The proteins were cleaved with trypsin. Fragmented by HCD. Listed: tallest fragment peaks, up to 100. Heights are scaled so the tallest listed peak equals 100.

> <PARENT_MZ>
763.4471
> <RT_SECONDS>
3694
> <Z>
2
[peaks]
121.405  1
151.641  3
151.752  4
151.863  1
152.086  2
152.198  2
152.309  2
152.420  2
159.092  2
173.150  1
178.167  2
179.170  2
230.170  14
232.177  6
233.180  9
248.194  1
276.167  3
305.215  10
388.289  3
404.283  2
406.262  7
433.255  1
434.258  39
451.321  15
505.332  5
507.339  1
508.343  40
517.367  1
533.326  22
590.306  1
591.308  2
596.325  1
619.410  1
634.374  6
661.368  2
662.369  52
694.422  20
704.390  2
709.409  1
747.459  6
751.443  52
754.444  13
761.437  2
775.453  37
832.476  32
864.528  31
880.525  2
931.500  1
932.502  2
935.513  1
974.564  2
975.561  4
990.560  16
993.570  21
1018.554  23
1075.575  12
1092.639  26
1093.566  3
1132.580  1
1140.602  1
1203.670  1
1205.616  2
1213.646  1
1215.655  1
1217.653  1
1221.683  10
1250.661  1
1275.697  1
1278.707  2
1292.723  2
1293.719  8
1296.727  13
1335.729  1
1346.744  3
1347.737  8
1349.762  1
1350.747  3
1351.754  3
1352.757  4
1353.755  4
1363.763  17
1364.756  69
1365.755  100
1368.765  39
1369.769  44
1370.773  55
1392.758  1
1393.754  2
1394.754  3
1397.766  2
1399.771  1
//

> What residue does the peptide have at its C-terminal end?
Lysine (K)

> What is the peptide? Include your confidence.
[TMTpro]-EVELGWGK[TMTpro]
How sure: 0.99

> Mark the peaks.
Imm-W (159.092); intact tag (305.215); a1 (406.262); b1 (434.258); y1 (451.321); a2 (505.332); y2 (508.343); b2 (533.326); a3 (634.374); b3 (662.369); y3 (694.422); a4 (747.459); y4 (751.443); precursor-H2O++ (754.444); b4 (775.453); b5 (832.476); y5 (864.528); y6-H2O (975.561); a6 (990.560); y6 (993.570); b6 (1018.554); b7 (1075.575); y7 (1092.639)

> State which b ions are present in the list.
b1, b2, b3, b4, b5, b6 and b7.

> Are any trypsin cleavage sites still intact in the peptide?
It has none.